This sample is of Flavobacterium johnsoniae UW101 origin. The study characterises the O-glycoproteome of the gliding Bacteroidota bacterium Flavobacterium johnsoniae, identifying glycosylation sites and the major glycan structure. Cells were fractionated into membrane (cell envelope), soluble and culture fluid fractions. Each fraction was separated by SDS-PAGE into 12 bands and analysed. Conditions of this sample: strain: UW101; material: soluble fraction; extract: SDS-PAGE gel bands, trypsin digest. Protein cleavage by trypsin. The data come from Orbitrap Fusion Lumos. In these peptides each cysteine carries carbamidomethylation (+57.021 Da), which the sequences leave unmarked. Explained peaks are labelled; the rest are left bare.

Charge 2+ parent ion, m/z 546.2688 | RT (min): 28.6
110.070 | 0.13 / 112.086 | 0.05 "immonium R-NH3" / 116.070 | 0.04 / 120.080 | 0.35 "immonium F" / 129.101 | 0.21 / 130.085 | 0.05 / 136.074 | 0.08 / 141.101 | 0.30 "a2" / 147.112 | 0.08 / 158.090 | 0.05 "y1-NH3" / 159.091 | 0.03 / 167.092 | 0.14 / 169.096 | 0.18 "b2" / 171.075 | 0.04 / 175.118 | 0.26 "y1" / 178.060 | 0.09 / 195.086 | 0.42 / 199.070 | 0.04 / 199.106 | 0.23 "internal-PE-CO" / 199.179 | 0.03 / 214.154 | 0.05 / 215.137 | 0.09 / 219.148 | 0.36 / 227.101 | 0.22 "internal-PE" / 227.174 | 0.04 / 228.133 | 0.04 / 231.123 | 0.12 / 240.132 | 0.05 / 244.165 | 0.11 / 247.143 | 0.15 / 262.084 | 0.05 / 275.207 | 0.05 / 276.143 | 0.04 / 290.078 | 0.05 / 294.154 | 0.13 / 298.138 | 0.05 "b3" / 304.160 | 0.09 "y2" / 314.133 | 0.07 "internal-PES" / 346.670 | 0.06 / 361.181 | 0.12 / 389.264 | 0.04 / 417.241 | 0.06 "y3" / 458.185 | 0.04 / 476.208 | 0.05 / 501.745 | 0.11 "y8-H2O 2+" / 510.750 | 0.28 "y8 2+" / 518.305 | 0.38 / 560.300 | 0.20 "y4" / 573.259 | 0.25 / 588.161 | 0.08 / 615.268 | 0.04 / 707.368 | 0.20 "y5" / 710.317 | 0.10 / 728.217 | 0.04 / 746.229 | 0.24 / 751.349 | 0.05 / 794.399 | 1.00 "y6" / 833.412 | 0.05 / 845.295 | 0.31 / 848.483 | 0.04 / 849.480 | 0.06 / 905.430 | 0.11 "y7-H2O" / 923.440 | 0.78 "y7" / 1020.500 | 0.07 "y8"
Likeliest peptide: APESFE[Methyl]IER 0.90
Modified residues: methylation on E6
Chemical formula: C48H74N12O17
Monoisotopic mass: 1090.5295 Da
Explained intensity: 50%
Cleavages seen: 8 of 8
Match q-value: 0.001
Observed mass: 1090.523 Da
Order taken from the database: none